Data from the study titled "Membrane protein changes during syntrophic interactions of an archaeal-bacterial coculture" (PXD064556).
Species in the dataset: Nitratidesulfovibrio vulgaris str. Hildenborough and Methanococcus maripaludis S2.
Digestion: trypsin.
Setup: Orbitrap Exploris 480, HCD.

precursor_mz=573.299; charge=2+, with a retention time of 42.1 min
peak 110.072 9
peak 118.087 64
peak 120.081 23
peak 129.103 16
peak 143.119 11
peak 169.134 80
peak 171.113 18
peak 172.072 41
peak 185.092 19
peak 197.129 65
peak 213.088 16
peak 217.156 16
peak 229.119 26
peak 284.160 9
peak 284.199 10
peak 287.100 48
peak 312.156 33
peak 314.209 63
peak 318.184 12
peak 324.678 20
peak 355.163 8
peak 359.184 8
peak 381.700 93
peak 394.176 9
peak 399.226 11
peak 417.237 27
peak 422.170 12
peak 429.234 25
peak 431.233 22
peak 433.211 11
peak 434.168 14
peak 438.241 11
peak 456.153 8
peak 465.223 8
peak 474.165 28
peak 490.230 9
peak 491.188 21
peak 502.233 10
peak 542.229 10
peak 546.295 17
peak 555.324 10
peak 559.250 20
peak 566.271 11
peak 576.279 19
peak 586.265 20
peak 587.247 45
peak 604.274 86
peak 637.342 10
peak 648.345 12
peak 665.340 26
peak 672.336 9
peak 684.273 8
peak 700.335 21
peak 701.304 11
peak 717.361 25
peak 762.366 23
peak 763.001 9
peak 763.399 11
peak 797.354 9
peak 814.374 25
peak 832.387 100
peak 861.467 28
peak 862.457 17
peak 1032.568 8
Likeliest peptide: NGDFGLIDPVV
How sure: confident, 99%
Chemical formula: C52H80N12O17; Explained intensity: 65%; Organism: Nitratidesulfovibrio vulgaris; Order not fixed by the main ion series: N1-G2
Annotated peaks:
118.087  y1
120.081  immonium F
143.119  int. GL-CO
169.134  int. PV-CO
171.113  int. GL
172.072  b2
185.092  int. DP-CO
197.129  int. PV
213.088  int. DP
217.156  y2
229.119  int. ID
284.199  int. GLI
287.100  b3
312.156  int. DPV
314.209  y3
318.184  int. FGL
399.226  int. GLID
429.234  y4
433.211  int. DFGL
434.168  b4
474.165  b5-NH3
491.188  b5
576.279  a6
586.265  b6-H2O
587.247  b6-NH3
604.274  b6
700.335  b7-NH3
717.361  b7
814.374  b8-H2O
832.387  b8